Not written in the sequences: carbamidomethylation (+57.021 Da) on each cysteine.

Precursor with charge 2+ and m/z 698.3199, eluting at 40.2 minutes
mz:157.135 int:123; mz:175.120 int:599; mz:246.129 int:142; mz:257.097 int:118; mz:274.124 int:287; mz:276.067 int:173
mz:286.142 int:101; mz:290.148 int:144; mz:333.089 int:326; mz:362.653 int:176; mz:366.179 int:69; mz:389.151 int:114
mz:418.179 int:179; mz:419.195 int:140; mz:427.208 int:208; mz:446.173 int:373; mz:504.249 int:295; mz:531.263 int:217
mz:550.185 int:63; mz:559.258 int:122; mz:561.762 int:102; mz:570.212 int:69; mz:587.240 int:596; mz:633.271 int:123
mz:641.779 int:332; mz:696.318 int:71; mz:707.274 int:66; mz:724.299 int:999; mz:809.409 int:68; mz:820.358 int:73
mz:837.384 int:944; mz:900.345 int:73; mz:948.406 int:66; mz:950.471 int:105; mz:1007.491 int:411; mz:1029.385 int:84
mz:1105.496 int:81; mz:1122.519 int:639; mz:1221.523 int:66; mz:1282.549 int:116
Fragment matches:
- 724.30: y5
- 837.38: y6
- 1122.52: y9
- 175.12: y1
- 587.24: y4
- 1007.49: y8
- 446.17: b4
- 641.78: y10²⁺
- 333.09: internal CDG
- 504.25: y8²⁺
- 274.12: b2
- 531.26: a5
- 427.21: y3
- 418.18: a4
- 362.65: y5²⁺
- 276.07: internal CD
- 290.15: y2
- 246.13: a2
- 419.20: y6²⁺
- 633.27: y10-NH3²⁺
- 559.26: b5
- 1282.55: y10
- 389.15: b3
- 950.47: y7
- 561.76: y9²⁺
- 286.14: internal DGI
- 1105.50: y9-NH3
- 820.36: y6-NH3
- 570.21: y4-NH3
- 809.41: b7
- 707.27: y5-NH3
- 1221.52: b10
- 550.19: internal HCHD
Assignment: LCDGILHCHDR, 99%
PTMs: only the fixed ones
Elemental formula: C56H90N20O18S2
Intensity explained: 93%
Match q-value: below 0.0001
From protein: Serine protease nudel (692672, A0A8R2C6P3)
Protein's organism: Bombyx mori

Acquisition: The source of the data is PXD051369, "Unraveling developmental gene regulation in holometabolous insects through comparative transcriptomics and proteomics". Material from Bombyx mori was analysed. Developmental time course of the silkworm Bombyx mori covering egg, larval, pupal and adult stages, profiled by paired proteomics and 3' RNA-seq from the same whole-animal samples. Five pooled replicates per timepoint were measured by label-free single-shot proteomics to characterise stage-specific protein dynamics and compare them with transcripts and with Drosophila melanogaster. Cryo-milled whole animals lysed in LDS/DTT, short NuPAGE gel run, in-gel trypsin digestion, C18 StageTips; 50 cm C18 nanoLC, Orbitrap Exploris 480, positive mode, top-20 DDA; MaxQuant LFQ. Experimental condition: material: whole animal; time: egg, freshly laid (white); stage: egg. The protease here was trypsin. The measurements used Orbitrap Exploris 480 as the mass spectrometer and HCD for fragmentation.